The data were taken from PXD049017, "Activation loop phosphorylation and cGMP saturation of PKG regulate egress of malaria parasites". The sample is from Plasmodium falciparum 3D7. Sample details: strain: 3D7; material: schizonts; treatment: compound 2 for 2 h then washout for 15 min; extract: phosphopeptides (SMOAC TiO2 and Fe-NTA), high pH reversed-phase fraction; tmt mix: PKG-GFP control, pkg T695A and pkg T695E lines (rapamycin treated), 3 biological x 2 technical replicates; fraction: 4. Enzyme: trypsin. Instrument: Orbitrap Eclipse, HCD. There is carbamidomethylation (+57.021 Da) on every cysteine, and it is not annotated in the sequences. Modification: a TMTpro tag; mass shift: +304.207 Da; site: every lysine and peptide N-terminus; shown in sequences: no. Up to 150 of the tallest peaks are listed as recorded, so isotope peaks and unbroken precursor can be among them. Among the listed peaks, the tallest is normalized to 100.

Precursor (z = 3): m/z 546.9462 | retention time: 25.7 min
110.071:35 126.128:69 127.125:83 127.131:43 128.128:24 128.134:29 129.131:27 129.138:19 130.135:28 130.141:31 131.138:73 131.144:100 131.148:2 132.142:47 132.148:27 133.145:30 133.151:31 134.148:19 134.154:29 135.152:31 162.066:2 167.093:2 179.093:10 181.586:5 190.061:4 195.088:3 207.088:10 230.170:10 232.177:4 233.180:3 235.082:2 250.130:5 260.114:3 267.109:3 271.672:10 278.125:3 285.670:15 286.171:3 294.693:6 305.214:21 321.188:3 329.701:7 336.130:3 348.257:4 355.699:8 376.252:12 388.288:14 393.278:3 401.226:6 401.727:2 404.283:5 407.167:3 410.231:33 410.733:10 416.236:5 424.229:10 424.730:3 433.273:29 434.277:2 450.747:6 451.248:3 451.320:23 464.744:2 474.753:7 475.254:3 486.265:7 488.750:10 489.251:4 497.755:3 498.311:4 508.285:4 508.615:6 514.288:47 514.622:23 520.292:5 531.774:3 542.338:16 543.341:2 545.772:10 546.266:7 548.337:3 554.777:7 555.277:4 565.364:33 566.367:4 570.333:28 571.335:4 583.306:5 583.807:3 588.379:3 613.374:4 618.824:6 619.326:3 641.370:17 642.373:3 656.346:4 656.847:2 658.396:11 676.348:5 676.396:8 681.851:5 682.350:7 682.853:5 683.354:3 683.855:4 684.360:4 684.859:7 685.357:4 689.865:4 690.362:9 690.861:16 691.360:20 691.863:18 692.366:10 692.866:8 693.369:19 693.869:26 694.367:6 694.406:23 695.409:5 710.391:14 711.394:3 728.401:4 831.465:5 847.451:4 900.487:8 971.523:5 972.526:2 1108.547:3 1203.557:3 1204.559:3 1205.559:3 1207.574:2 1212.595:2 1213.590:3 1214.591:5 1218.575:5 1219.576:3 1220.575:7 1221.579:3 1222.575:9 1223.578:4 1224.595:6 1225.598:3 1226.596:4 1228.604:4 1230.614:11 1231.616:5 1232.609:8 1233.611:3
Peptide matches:
  AGHAS[Phospho]HENK [0.99]
Mods: phosphorylation on S5; Formula: C54[13C]14H110N17[15N]4O23P; Calculated mass: 1637.8172 Da; Error: -0.3 ppm; Matched intensity: 69%; Source protein: Syntaxin-binding protein, putative (PF3D7_0613700, C6KSX9); Location: 618-626; Species: Plasmodium falciparum; Neutral mass: 1637.817 Da; Residues the ladder does not order: none
Matched peaks: 131.144 reporter ion, 127.125 reporter ion, 131.138 reporter ion, 126.128 reporter ion, 514.288 precursor-H3PO4+++, 132.142 reporter ion, 127.131 reporter ion, 110.071 Imm-H, 565.364 y2, 133.151 reporter ion, 130.141 reporter ion, 135.152 reporter ion, 133.145 reporter ion, 128.134 reporter ion, 433.273 b2, 134.154 reporter ion, 570.333 b3, 130.135 reporter ion, 129.131 reporter ion, 132.148 reporter ion, 128.128 reporter ion, 451.320 y1, 694.406 y3, 514.622 precursor-H3PO4+++ iso1, 305.214 tag ion, 129.138 reporter ion, 134.148 reporter ion, 641.370 b4, 542.338 a3, 285.670 b3++, 710.391 b5-H3PO4, 376.252 b1, 488.750 b7-H3PO4++, 424.229 b6-H3PO4++, 900.487 y5-H3PO4, 355.699 b5-H3PO4++, 676.396 y3-H2O, 486.265 y6-H3PO4++, 450.747 y5-H3PO4++, 831.465 y4, 971.523 y6-H3PO4, 695.409 y3 iso1, 416.236 y4++, 583.306 y8-H3PO4++, 613.374 a4, 566.367 y2 iso1, 489.251 b7-H3PO4++ iso1, 571.335 b3 iso1, 348.257 a1, 847.451 b6-H3PO4, 321.188 b4++, 286.171 b3++ iso1, 711.394 b5-H3PO4 iso1, 583.807 y8-H3PO4++ iso1, 642.373 b4 iso1, 451.248 y5-H3PO4++ iso1, 267.109 HE internal, 195.088 GH internal, 424.730 b6-H3PO4++ iso1, 131.148 reporter ion, 972.526 y6-H3PO4 iso1, 434.277 b2 iso1, 167.093 GH-CO internal, 543.341 a3 iso1